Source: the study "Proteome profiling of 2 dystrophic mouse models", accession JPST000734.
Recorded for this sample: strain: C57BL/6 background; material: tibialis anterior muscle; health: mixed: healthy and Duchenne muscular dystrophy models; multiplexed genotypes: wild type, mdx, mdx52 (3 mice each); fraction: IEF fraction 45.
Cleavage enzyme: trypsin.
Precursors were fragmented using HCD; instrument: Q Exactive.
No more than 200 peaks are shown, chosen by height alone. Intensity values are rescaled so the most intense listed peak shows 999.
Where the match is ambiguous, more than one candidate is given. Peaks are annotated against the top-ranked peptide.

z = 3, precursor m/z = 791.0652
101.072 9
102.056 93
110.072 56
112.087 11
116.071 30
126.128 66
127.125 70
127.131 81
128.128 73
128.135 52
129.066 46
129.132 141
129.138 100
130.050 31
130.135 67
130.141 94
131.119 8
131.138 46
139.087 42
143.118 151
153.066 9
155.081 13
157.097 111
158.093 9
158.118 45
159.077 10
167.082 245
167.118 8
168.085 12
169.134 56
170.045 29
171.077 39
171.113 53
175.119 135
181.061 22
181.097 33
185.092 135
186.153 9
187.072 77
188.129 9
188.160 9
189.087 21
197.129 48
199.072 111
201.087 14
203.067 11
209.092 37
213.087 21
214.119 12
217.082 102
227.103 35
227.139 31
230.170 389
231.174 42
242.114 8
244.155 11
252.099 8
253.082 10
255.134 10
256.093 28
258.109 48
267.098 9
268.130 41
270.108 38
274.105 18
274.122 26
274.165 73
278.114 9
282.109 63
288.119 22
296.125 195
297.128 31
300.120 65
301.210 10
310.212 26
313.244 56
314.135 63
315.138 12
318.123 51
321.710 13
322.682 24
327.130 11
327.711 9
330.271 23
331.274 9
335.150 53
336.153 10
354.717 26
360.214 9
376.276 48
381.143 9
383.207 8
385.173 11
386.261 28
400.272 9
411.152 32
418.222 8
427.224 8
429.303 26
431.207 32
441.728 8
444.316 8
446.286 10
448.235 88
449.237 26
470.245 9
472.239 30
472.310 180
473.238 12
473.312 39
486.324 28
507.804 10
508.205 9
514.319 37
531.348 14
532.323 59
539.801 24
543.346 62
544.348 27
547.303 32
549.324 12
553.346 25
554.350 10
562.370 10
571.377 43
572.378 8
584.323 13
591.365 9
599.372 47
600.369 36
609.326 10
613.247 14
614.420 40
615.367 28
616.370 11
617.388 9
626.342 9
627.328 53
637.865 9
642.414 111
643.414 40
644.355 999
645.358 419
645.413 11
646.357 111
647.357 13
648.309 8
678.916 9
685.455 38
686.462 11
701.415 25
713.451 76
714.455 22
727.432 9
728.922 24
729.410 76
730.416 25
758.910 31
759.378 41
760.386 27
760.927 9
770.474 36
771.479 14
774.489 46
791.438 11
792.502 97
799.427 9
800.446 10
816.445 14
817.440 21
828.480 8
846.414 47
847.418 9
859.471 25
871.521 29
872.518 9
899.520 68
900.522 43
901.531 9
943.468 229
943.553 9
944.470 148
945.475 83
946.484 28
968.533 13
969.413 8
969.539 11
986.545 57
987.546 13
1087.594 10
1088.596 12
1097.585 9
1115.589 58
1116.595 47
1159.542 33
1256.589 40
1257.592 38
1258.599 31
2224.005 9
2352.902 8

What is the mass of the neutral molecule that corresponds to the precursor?
Take the m/z, subtract 1.00728, multiply what remains by 3, and you get 2370.174 Da.

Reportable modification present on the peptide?
Yes, it carries a TMT 6/10/11-plex tag on K4 and carbamidomethylation on C19.

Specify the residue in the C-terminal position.
R, that is, arginine.

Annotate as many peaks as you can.
644.355 -> y5, 645.358 -> y5 13C, 230.170 -> intact tag, 167.082 -> int(PS-H2O), 943.468 -> y8, 296.125 -> int(SEP-H2O), 472.310 -> int(NK(tmt)), 143.118 -> a2, 944.470 -> y8 13C, 129.132 -> reporter ion, 175.119 -> y1, 185.092 -> int(PS), 646.357 -> y5 13C2, 157.097 -> int(PS-CO), 199.072 -> int(ES-H2O), 642.414 -> b4, 217.082 -> int(ES), 129.138 -> reporter ion, 130.141 -> reporter ion, 102.056 -> Imm-E, 448.235 -> y3, 945.475 -> y8 13C2, 127.131 -> reporter ion, 187.072 -> int(GE), 713.451 -> b5, 128.128 -> reporter ion, 127.125 -> reporter ion, 899.520 -> b7, 130.135 -> reporter ion, 126.128 -> reporter ion, 300.120 -> int(PSD), 282.109 -> int(PSD-H2O), 314.135 -> int(SEP), 543.346 -> int(NK(tmt)A), 1115.589 -> b9, 986.545 -> b8, 169.134 -> int(PV-CO), 335.150 -> y2, 171.113 -> b2, 627.328 -> y5-NH3, 128.135 -> reporter ion, 318.123 -> y2-NH3, 258.109 -> int(AGE), 197.129 -> int(PV), 846.414 -> y7, 1116.595 -> b9 13C, 131.138 -> reporter ion, 129.066 -> int(AG), 571.377 -> int(VNK(tmt)), 900.522 -> b7 13C, 231.174 -> intact tag 13C, 268.130 -> b3-NH3, 759.378 -> y6, 1256.589 -> y11, 643.414 -> b4 13C, 614.420 -> a4, 473.312 -> int(NK(tmt)) 13C, 1257.592 -> y11 13C, 685.455 -> a5, 209.092 -> int(EP-H2O), 600.369 -> int(NK(tmt)AG), 770.474 -> b6, 227.103 -> int(EP), 1159.542 -> y10, 547.303 -> y4, 431.207 -> y3-NH3, 297.128 -> int(SEP-H2O) 13C, 1258.599 -> y11 13C2, 472.239 -> y8++, 871.521 -> a7, 256.093 -> int(GES-H2O), 486.324 -> int(K(tmt)AG), 946.484 -> y8 13C3, 615.367 -> int(K(tmt)AGE), 760.386 -> y6 13C, 544.348 -> int(NK(tmt)A) 13C, 429.303 -> int(K(tmt)A), 449.237 -> y3 13C, 274.122 -> int(LC(cam)), 310.212 -> int(PVL), 322.682 -> y5++, 714.455 -> b5 13C, 213.087 -> int(DP), 189.087 -> int(ES-CO), 274.105 -> int(GES), 771.479 -> b6 13C, 613.247 -> int(PSEPSD), 647.357 -> y5 13C3, 987.546 -> b8 13C, 321.710 -> b4++, 968.533 -> b8-H2O, 214.119 -> int(VN), 168.085 -> int(PS-H2O) 13C, 315.138 -> int(SEP) 13C, 1088.596 -> a9 13C, 203.067 -> int(SD), 112.087 -> Imm-R-NH3, 969.539 -> b8-H2O 13C, 616.370 -> int(K(tmt)AGE) 13C, 686.462 -> a5 13C, 336.153 -> y2 13C, 159.077 -> int(GE-CO), 609.326 -> int(PSDPVL), 1087.594 -> a9, 901.531 -> b7 13C2, 158.093 -> y1-NH3, 101.072 -> int(AG-CO), 1097.585 -> b9-H2O, 470.245 -> int(PVLC(cam)), 847.418 -> y7 13C, 872.518 -> a7 13C, 444.316 -> int(NK(tmt)-CO), 572.378 -> int(VNK(tmt)) 13C

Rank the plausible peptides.
1) AVNK(tmt)AGESEPSEPSDPVLC(cam)R (confidence 0.99)

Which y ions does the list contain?
y1, y2, y3, y4, y5, y6, y7, y8, y10 and y11.

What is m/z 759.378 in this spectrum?
The ion y6 gives the peak at m/z 759.378; it corresponds to the last 6 residues (DPVLCR), charge 1+.

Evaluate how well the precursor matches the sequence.
The expected m/z is 791.0636, making the error +2.1 ppm.

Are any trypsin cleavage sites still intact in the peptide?
1: after K4.